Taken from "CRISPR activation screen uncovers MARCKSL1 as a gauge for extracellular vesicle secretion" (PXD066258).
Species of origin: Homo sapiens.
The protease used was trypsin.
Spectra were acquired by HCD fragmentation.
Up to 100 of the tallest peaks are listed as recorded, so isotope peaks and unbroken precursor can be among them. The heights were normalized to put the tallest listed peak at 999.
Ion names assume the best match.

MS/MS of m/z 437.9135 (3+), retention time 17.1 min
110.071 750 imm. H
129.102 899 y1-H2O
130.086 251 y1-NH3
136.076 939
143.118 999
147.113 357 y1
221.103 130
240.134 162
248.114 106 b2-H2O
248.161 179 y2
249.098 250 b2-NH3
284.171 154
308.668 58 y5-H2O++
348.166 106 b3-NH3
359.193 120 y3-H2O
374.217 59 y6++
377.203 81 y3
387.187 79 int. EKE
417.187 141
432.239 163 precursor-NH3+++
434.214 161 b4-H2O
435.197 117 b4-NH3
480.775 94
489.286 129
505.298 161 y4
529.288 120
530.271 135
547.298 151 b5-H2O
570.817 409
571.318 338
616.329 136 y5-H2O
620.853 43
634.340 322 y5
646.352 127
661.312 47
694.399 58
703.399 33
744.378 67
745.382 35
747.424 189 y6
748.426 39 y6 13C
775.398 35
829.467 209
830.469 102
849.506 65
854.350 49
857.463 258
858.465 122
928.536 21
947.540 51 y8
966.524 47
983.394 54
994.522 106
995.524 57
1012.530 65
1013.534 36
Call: QHVSIIEKETK
Confidence: 99%
Alternatives: n/a
Precursor mass error: -0.6 ppm | Cleavages seen: 7 of 10 | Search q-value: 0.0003 | Protein: Lanosterol 14-alpha demethylase (CYP51A1, Q16850) | Neutral mass: 1310.719 Da